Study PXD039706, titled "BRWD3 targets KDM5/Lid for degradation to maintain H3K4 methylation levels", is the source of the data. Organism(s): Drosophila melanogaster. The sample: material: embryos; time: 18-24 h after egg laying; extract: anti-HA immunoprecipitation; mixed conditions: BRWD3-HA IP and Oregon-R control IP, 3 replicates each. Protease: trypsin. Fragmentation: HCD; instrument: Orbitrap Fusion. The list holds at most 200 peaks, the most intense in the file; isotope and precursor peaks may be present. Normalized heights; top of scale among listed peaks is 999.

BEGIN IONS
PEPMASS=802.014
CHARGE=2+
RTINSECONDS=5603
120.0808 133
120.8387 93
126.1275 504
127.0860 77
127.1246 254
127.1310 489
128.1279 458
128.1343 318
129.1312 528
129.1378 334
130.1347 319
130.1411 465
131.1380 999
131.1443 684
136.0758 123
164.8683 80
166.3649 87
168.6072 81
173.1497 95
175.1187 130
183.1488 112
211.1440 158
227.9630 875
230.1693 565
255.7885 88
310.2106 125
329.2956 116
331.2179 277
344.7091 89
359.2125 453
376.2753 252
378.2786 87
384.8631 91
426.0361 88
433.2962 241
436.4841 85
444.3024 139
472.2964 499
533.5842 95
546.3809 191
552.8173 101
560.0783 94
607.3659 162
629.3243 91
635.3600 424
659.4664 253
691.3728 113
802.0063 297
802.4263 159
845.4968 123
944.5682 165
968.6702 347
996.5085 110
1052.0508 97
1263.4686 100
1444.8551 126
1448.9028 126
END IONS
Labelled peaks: 376.2753 (y1), 433.2962 (y2), 546.3809 (y3), 659.4664 (y4), 968.6702 (y7), 359.2125 (b1), 472.2964 (b2), 635.3600 (b3), 845.4968 (b5), 944.5682 (b6), 331.2179 (a1), 444.3024 (a2), 607.3659 (a3), 183.1488 (internal PL-28), 211.1440 (internal PL), 310.2106 (internal PLV), 136.0758 (immonium Y), 230.1693 (cleaved tag), 126.1275 (reporter ion), 127.1246 (reporter ion), 127.1310 (reporter ion), 128.1279 (reporter ion), 128.1343 (reporter ion), 129.1312 (reporter ion), 129.1378 (reporter ion), 130.1347 (reporter ion), 130.1411 (reporter ion), 131.1380 (reporter ion), 131.1443 (reporter ion)
Putative peptide: [TMT6plex]-ELYPLVLLGK[TMT6plex] (confidence 99%)
Intensity explained: 72%
Backbone bonds with an ion: 8 of 9
Observed mass: 1602.013 Da
Residues whose order the peaks leave open: P4-L5